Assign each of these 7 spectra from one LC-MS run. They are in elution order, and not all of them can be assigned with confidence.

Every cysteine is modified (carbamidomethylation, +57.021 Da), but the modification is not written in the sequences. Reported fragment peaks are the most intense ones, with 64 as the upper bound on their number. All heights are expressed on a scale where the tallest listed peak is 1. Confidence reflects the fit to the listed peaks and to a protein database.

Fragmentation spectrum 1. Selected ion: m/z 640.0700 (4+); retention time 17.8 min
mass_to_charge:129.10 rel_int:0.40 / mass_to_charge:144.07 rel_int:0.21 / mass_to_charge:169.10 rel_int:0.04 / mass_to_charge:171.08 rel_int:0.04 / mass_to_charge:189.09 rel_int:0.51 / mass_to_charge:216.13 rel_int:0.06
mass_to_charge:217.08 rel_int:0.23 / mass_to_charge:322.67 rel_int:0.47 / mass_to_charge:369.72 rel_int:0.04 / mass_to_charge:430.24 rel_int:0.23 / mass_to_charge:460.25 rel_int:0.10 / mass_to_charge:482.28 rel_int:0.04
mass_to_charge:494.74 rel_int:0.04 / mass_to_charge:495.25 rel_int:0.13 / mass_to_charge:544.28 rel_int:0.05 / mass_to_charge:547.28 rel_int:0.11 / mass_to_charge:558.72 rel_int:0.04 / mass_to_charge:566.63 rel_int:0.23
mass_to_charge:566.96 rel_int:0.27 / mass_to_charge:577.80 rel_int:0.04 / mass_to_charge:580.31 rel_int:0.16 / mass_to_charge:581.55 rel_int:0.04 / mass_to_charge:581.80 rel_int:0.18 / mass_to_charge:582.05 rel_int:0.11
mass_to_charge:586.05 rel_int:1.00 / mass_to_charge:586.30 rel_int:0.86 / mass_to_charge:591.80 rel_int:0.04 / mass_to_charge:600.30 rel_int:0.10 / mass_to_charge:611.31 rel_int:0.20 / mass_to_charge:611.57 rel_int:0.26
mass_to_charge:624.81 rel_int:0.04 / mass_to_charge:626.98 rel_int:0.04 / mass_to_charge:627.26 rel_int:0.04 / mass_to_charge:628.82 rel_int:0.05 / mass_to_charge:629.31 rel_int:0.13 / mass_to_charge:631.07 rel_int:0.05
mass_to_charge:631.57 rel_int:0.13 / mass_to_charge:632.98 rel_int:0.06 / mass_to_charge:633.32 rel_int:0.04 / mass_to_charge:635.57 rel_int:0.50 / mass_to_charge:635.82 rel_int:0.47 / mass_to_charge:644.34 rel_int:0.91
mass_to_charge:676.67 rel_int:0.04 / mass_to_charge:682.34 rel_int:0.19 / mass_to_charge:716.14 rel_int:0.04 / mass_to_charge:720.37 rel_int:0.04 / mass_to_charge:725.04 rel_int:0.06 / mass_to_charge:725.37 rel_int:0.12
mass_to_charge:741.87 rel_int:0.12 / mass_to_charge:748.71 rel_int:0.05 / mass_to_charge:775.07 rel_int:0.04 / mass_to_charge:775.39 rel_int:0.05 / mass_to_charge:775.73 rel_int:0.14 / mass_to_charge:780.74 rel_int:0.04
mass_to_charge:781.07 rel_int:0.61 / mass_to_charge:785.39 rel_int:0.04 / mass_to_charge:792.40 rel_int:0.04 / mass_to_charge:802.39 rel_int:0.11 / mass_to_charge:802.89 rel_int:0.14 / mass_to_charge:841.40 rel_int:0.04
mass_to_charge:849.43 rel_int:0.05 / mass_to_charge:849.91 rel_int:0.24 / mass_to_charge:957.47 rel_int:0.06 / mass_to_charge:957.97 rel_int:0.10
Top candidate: DTPAKNAQKSNQN[Deamidated]GKDSKPSSTPR (70%) or DTPAKNAQKSN[Deamidated]QNGKDSKPSSTPR (10%) or DTPAKNAQKSNQ[Deamidated]NGKDSKPSSTPR (5%)
Marked peaks for the first candidate: internal-PA (169.10), a2 (189.09), internal-KS (216.13), b2 (217.08), y6 2+ (322.67), y8 2+ (430.24), y4 (460.25), internal-PAKNA (482.28), y5 (547.28), y11 2+ (580.31), y22 4+ (586.05), y22 4+ isotope (586.30), y23 4+ (611.31), y23 4+ isotope (611.57), y12-H2O 2+ (628.82), y12-NH3 2+ (629.31), b12-H2O 2+ (633.32), precursor-H2O 4+ (635.57), precursor-NH3 4+ (635.82), y6 (644.34), y19 3+ (682.34), y20 3+ (725.04), y20 3+ isotope (725.37), y21 3+ (748.71), y22 3+ (781.07), b15 2+ (792.40), y15 2+ (802.39), y15 2+ isotope (802.89), b16-NH3 2+ (841.40), b16 2+ (849.91), b18 2+ (957.47), b18 2+ isotope (957.97)

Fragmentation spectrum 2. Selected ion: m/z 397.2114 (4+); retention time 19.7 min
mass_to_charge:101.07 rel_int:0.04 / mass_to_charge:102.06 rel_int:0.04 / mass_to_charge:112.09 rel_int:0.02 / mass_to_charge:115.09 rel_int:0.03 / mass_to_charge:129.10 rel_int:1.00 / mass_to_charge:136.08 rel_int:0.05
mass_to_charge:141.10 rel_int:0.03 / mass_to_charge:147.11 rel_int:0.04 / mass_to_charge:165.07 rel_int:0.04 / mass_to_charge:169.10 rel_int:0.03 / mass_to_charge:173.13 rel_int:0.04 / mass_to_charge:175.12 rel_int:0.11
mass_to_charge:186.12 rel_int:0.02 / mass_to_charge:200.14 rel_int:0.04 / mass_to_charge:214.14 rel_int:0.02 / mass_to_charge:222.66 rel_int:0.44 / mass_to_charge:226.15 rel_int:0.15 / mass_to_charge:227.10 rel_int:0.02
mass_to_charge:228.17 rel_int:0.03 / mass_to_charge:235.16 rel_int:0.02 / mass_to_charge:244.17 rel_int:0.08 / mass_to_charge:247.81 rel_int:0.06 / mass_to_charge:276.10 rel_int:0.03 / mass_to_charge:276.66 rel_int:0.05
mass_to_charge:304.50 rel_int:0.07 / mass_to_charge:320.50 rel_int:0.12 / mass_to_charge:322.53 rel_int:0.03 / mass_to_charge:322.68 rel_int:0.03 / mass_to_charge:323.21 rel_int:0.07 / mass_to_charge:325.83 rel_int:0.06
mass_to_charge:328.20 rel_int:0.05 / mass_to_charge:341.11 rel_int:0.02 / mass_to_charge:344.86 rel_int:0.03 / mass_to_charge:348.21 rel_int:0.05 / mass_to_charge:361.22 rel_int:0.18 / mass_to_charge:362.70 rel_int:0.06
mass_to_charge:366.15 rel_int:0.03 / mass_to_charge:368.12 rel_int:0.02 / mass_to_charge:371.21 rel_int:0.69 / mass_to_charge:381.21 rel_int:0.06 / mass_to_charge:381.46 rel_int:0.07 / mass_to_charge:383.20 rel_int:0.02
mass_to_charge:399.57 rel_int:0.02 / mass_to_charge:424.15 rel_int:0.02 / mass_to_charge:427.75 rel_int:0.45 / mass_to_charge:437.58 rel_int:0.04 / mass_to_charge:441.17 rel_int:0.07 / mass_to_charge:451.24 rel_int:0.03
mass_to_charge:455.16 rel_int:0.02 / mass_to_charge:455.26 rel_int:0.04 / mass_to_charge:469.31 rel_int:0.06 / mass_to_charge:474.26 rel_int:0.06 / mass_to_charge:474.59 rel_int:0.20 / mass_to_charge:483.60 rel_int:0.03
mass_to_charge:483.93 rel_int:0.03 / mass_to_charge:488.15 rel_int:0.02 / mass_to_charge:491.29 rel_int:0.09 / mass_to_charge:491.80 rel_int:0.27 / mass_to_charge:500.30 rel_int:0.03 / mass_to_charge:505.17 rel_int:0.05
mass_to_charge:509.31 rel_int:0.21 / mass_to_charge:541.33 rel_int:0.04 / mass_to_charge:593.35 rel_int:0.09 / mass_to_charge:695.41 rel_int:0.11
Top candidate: M[Oxidation]QNDVKLPQGQRR (99%)
PTMs: oxidation on M1; Error: +0.7 ppm; Stretches of unproven order: M1-Q2, Q9-R12
Marked peaks: imm Q (101.07), imm R-NH3 (112.09), y1 (175.12), y6 3+ (247.81), b2 (276.10), y5 2+ (322.68), y8 3+ (328.20), y9 3+ (361.22), y6-NH3 2+ (362.70), y6 2+ (371.21), precursor-CH4SO 4+ (381.21), precursor-CH4SO 4+ isotope (381.46), y10 3+ (399.57), y7 2+ (427.75), y11 3+ (437.58), b4-CH4SO (441.17), b4-NH3 (488.15), y8 2+ (491.80), b4 (505.17), y9 2+ (541.33)

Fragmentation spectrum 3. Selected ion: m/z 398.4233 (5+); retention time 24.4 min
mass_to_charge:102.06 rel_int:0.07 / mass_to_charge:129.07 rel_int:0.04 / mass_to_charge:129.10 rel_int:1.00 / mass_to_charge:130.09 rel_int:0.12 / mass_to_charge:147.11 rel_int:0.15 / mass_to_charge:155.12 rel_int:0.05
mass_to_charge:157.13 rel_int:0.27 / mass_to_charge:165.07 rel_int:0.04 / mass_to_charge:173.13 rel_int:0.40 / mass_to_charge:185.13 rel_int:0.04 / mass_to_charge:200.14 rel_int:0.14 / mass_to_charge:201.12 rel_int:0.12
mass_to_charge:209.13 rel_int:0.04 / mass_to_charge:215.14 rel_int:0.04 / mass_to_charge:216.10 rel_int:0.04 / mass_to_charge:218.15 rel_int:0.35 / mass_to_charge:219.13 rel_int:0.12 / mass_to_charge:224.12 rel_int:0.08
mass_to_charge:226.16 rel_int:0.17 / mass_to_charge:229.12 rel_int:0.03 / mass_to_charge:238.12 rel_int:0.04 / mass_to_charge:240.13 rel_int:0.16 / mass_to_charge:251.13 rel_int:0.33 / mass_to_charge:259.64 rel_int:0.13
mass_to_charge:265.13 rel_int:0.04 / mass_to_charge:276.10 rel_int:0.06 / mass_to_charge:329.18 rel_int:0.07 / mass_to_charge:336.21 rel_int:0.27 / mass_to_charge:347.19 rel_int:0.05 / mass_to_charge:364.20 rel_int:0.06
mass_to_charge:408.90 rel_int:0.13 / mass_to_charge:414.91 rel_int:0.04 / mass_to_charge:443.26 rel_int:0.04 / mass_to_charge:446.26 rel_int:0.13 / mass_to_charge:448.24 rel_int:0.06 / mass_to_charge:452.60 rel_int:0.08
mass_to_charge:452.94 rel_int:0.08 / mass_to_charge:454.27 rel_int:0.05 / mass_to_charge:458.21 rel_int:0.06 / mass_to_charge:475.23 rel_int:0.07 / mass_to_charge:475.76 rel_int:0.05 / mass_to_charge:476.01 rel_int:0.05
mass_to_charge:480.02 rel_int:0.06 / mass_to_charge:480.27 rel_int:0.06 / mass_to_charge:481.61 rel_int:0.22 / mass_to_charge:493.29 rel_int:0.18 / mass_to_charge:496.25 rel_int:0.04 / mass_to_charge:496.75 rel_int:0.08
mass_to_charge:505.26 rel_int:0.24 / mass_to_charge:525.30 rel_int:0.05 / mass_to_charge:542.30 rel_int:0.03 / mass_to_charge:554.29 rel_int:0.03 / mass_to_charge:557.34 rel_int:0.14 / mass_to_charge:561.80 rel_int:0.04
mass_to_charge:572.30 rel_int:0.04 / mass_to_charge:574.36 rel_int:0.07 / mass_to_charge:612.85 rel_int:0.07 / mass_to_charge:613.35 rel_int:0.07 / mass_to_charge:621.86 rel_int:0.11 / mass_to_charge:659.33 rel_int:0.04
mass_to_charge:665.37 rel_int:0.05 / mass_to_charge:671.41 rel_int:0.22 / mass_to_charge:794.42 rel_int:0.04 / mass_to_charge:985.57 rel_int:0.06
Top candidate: AKM[Oxidation]QASIEKGGSLPKVEAK (99%)
PTMs: oxidation on M3; Error: +1.5 ppm; Stretches of unproven order: A1-K2, M3-Q4, G10-L13
Marked peaks: imm E (102.06), y1-H2O (129.10), y1-NH3 (130.09), y1 (147.11), b2 (200.14), y2-NH3 (201.12), y2 (218.15), b4-H2O 2+ (229.12), b4 2+ (238.12), b5-NH3 2+ (265.13), y3-H2O (329.18), y6 2+ (336.21), y3 (347.19), y12 3+ (414.91), y4 (446.26), y13 3+ (452.60), y13 3+ isotope (452.94), internal-PKVE (454.27), b4-NH3 (458.21), b4 (475.23), y14 3+ (481.61), y10 2+ (493.29), internal-PKVEA (525.30), y11 2+ (557.34), y5 (574.36), y12-H2O 2+ (612.85), y12-NH3 2+ (613.35), y12 2+ (621.86), y6 (671.41), y10 (985.57)

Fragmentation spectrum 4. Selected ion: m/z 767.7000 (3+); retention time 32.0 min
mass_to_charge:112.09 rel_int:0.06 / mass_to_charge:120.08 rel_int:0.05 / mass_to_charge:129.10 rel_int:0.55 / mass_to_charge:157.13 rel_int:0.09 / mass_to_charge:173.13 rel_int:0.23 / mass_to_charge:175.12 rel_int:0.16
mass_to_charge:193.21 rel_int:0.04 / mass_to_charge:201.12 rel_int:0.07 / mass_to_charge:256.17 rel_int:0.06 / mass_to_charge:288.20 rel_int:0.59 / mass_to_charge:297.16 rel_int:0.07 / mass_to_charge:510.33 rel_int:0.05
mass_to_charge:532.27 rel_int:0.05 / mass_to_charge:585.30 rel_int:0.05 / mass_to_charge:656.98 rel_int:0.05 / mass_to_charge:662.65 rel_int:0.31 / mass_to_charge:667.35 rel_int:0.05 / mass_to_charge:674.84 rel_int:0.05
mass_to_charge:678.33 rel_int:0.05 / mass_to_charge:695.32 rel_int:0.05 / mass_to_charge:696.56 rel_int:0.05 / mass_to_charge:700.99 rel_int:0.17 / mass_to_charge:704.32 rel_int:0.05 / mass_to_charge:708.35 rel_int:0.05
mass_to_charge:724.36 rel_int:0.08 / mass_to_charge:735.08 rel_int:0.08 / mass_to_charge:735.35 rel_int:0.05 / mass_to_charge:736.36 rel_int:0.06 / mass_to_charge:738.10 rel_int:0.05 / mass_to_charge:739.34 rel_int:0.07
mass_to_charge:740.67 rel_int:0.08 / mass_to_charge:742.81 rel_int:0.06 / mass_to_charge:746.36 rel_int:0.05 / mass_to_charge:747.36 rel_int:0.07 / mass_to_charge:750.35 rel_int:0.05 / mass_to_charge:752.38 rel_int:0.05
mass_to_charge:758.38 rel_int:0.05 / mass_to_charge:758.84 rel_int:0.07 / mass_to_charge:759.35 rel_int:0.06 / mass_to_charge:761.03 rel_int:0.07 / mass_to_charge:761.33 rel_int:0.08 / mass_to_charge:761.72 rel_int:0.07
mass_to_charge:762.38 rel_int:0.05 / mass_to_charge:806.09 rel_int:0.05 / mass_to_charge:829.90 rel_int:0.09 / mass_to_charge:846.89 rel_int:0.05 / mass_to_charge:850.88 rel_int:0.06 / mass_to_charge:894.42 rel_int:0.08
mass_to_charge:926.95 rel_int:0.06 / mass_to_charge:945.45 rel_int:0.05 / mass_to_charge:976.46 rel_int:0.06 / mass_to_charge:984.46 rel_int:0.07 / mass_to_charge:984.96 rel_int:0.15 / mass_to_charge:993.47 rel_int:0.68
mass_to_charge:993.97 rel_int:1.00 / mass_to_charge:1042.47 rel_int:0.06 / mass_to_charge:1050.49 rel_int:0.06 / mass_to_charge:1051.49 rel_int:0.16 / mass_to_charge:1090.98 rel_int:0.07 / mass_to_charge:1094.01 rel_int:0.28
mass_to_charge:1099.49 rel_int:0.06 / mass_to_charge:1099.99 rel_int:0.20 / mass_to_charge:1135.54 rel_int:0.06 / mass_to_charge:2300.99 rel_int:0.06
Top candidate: ISNPTEFQNHEKQESQDLR with an M+1 precursor (90%)
PTMs: none; Stretches of unproven order: P4-T5, F7-Q13, E14-D17
Marked peaks: imm R-NH3 (112.09), imm F (120.08), a2 (173.13), y1 (175.12), b2 (201.12), y2 (288.20), b3-H2O (297.16), y16 3+ (662.65), y6 (747.36), y13 2+ (829.90), y14 2+ (894.42), y16-H2O 2+ (984.46), y16-NH3 2+ (984.96), y16 2+ (993.47), y16 2+ isotope (993.97), y17 2+ (1050.49), y18 2+ (1094.01)

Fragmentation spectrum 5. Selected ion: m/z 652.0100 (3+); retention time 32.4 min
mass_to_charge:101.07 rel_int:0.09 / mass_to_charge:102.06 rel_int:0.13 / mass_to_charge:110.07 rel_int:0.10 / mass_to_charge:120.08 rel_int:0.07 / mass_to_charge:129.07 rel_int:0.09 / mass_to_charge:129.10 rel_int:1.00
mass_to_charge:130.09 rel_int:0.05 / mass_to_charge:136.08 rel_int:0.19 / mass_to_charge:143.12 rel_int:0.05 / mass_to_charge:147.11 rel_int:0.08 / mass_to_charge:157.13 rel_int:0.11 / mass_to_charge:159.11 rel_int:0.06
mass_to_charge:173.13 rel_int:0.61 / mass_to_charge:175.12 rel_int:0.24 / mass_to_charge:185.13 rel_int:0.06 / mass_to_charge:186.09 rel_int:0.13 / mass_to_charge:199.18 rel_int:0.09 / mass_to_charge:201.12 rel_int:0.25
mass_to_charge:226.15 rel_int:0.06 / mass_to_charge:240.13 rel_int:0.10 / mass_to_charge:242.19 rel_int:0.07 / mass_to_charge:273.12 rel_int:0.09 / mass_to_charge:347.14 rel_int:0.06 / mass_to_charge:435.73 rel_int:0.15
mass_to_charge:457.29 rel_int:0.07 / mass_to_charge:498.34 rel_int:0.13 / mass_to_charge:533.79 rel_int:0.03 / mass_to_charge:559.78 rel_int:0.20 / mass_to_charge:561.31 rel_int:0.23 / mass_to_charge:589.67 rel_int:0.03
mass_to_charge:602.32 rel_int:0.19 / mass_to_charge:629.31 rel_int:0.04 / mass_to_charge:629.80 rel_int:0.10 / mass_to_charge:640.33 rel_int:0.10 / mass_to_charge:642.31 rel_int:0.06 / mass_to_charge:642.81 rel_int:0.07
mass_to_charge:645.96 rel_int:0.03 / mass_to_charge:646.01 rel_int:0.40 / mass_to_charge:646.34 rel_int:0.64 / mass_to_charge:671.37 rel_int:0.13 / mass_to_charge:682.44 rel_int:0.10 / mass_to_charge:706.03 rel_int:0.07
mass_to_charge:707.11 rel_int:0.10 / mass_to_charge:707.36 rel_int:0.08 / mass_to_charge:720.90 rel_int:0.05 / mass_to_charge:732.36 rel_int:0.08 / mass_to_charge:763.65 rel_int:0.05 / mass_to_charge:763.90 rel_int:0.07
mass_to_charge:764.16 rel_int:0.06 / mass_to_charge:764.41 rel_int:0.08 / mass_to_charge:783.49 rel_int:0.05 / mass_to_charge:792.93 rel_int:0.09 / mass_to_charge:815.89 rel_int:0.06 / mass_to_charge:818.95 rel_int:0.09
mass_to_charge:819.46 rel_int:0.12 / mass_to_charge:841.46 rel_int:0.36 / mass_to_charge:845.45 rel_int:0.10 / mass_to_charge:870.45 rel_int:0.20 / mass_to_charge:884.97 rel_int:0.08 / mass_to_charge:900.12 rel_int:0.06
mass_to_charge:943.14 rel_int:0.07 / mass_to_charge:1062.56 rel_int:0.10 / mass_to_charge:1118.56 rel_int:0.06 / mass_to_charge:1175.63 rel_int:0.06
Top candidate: QGSPGSVSKQKPCDLPLR (99%)
PTMs: only the fixed ones; Error: -1.0 ppm; Stretches of unproven order: Q1-G2, G5-S6, S8-K11, P12-D14, L15-L17
Marked peaks: a1 (101.07), y1 (175.12), b2 (186.09), b3 (273.12), y7 2+ (435.73), y4 (498.34), b11-H2O 2+ (533.79), y15 3+ (561.31), precursor-H2O 3+ (646.01), precursor-NH3 3+ (646.34), y11 2+ (671.37), y12 2+ (720.90), y14 2+ (792.93), y15 2+ (841.46), y7 (870.45), y16 2+ (884.97)
Looks chimeric with: SVCLIGDKEQR (2+, m/z 652.84): b3 (347.14), y6 (732.36), y7 (845.45), y9 (1118.56)

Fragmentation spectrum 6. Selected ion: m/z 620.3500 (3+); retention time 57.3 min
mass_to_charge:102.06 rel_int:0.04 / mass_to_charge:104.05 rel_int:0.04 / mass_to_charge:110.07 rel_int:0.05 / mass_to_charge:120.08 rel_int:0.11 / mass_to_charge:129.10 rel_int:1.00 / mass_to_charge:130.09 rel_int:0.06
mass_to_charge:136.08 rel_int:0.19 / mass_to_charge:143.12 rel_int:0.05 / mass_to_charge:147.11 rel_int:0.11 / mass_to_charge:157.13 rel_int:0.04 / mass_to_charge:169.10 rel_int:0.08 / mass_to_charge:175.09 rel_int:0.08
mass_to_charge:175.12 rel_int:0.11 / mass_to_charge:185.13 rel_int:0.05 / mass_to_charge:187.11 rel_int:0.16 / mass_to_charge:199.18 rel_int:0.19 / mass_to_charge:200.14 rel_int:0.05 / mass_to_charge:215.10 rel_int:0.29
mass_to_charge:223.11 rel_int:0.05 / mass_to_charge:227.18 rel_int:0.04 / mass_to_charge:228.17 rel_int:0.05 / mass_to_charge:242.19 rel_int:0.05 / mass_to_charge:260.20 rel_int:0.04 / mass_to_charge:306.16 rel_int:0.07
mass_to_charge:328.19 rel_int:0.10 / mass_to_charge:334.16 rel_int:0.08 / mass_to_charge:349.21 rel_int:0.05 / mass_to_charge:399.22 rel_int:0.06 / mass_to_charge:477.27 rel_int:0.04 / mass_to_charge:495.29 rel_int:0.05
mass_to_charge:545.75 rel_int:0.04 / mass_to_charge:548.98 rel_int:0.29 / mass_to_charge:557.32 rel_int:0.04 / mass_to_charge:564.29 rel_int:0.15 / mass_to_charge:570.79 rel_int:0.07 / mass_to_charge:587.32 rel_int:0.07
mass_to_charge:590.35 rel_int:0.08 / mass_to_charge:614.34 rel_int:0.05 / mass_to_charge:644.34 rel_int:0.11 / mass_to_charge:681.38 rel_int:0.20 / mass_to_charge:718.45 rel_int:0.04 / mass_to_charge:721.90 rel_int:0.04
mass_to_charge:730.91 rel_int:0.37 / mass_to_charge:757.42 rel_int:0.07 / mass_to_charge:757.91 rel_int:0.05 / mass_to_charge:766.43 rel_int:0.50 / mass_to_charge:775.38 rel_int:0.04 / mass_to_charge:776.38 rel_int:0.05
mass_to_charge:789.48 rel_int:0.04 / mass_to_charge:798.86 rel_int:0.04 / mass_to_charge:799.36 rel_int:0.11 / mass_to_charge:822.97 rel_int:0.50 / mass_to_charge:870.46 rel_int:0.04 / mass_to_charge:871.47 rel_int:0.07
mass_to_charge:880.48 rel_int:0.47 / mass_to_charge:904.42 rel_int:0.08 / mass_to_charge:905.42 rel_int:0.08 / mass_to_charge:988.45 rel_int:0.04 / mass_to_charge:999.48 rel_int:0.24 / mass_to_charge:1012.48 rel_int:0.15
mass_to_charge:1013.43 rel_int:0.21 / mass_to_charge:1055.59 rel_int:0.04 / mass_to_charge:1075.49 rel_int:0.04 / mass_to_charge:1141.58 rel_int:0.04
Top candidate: VDLAVTRDEAAKLQTTK (90%)
PTMs: none; Error: +6.5 ppm; Stretches of unproven order: T6-D8, E9-A10
Marked peaks: imm E (102.06), y1-H2O (129.10), y1-NH3 (130.09), y1 (147.11), internal-LA-CO (157.13), internal-LA (185.13), a2 (187.11), internal-AK (200.14), b2 (215.10), internal-KL (242.19), b3 (328.19), y3 (349.21), b4 (399.22), y4 (477.27), y9 2+ (495.29), y15 3+ (548.98), y16 3+ (587.32), y5 (590.35), precursor-H2O 3+ (614.34), y12 2+ (681.38), y6 (718.45), y13 2+ (730.91), y14-H2O 2+ (757.42), y14-NH3 2+ (757.91), y14 2+ (766.43), y7 (789.48), y15 2+ (822.97), b8 (870.46), y16-H2O 2+ (871.47), y16 2+ (880.48), b11 (1141.58)

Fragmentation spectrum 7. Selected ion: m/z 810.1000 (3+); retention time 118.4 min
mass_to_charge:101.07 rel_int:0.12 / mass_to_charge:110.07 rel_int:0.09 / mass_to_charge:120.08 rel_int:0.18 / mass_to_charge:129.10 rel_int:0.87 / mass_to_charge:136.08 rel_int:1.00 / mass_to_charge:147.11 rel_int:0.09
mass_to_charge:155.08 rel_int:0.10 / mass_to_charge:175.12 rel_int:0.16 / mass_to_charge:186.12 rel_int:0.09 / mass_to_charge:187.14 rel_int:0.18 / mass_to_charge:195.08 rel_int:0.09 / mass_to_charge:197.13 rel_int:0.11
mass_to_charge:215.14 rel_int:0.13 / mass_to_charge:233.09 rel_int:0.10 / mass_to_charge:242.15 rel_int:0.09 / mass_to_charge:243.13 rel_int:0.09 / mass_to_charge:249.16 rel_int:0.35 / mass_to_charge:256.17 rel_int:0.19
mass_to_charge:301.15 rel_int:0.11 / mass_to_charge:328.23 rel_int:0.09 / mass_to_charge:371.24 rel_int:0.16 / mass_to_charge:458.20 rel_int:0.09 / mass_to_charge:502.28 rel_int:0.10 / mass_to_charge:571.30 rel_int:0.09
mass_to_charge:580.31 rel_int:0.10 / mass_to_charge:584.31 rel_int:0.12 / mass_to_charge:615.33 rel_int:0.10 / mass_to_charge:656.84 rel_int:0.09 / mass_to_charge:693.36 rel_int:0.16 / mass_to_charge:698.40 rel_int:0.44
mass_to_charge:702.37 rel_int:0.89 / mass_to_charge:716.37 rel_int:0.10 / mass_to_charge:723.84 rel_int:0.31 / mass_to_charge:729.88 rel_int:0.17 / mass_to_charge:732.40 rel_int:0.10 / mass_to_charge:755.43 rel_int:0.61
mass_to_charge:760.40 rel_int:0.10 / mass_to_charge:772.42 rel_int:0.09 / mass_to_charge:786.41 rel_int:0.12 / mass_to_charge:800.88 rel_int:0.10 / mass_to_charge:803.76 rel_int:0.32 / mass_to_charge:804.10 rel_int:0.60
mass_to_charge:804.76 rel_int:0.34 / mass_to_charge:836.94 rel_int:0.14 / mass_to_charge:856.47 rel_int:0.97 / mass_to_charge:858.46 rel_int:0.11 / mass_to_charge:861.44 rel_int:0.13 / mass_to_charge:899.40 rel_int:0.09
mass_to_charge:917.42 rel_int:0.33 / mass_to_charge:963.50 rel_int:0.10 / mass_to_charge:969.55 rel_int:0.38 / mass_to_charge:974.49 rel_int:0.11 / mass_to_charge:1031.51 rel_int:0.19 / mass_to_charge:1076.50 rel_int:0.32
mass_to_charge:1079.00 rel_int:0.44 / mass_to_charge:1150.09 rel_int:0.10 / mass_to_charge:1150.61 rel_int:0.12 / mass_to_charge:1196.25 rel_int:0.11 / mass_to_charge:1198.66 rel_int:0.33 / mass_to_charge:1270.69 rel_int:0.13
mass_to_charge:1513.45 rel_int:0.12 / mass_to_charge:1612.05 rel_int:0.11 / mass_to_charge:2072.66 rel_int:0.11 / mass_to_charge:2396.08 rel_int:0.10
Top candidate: KGDSSAEELKLATQLTGPVMPVR with an M+1 precursor (90%)
PTMs: none; Stretches of unproven order: S4-L9, K10-A12, T13-Q14, P18-V19, P21-V22
Marked peaks: imm Q (101.07), internal-GP (155.08), y1 (175.12), b2 (186.12), internal-LT-CO (187.14), internal-PV (197.13), internal-LT (215.14), internal-QL (242.15), y4-NH3 2+ (243.13), b3 (301.15), y3 (371.24), y4 (502.28), y5-NH3 (584.31), b12 2+ (615.33), b13-H2O 2+ (656.84), y6 (698.40), b14 2+ (729.88), y7 (755.43), b15 2+ (786.41), precursor-H2O 3+ (803.76), precursor-NH3 3+ (804.10), b16 2+ (836.94), y8 (856.47), b9-H2O (899.40), b9 (917.42), b19 2+ (963.50), y9 (969.55), y22 2+ (1150.09), y11 (1198.66)

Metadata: The analysed material came from Homo sapiens. Proteins were subjected to digestion with trypsin. Note that fragmentation was by HCD.